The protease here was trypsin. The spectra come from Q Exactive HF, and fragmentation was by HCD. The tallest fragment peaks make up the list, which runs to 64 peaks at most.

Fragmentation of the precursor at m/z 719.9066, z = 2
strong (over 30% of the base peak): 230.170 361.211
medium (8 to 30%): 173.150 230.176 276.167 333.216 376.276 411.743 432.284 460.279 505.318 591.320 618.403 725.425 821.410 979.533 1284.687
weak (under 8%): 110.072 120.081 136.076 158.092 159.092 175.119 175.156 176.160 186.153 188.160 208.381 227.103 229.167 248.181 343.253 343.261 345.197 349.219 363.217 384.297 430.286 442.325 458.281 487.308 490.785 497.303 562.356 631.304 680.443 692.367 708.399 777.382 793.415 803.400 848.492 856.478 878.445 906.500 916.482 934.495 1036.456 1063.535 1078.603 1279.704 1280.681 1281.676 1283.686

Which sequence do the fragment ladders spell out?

From precursor m/z 719.9066 and charge 2+, the neutral mass comes to 1437.799 Da.

Starting from water plus a proton (19.018), the y series reads from the C-terminus:
y1 376.276: +357.258 = K(+229.16)
y2 505.318: +129.042 = E
y3 618.403: +113.085 = L/I
y5 848.492: +230.089 = perhaps E + T, or M + V (order unknown)
y6 979.533: +131.041 = M
y7 1078.603: +99.070 = V
Delta (MH+ - last y): 360.20 = M with the terminal +229.16

b ions, from the N-terminus, starting at a proton (1.007):
b1 361.211: +360.204 = M with the terminal +229.16
b2 460.279: +99.068 = V
b3 591.320: +131.041 = M
b5 821.410: +230.090 = perhaps E + T, or M + V (order unknown)
b6 934.495: +113.085 = L/I
b7 1063.535: +129.040 = E
Between the last b ion and the whole peptide (MH+ - H2O): 357.26 = K(+229.16)

What the steps support is (+229.16)-MVM<gap 230.090>LEK(+229.16); they leave the rest open. L stands for leucine or isoleucine, which have the same mass.

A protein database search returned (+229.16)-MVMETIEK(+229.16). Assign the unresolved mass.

230.090: ET, 230.090 by calculation
The whole peptide comes to 1437.798 Da, against 1437.799 measured.

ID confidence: almost certain, 98%
Fragment annotation:
230.170: tag ion
333.216: a1
361.211: b1
376.276: y1
432.284: a2
460.279: b2
487.308: y2-H2O
505.318: y2
591.320: b3
618.403: y3
793.415: a5
803.400: b5-H2O
821.410: b5
848.492: y5
906.500: a6
916.482: b6-H2O
934.495: b6
979.533: y6
1063.535: b7
1078.603: y7